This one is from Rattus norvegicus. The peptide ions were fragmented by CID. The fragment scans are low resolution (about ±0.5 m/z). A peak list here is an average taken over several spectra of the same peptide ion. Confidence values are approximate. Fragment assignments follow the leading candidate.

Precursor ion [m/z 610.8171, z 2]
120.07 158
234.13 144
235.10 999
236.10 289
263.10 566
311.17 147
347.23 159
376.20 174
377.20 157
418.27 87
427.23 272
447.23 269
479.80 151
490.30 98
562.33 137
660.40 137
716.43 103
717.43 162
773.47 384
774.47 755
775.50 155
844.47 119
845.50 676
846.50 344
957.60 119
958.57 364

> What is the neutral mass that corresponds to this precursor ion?
Neutral mass: 1219.620 Da; formula: (m/z − 1.00728) × 2.

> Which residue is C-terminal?
Lysine, written K.

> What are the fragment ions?
234.13: y(2) | 490.30: y(5) | 717.43: y(8) | 774.47: y(9) | 845.50: y(10) | 958.57: y(11) | 479.80: y(11)^2 | 263.10: b(2) | 376.20: b(3) | 447.23: b(4) | 235.10: a(2) | 660.40: y(7) or b(7) | 120.07: imm F | 775.50: y(9) isotope | 846.50: y(10) isotope

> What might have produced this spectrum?
DFLAGGVAAANSK (0.99)

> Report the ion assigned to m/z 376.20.
That's b(3) at m/z 376.20, in other words the first 3 residues (DFL), charge 1+.

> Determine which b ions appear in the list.
b2, b3 and b4.

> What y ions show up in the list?
y2, y5, y8, y9, y10 and y11.

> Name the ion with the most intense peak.
The ion at m/z 235.10 is a(2), corresponding to the first 2 residues (DF), charge 1+, minus CO.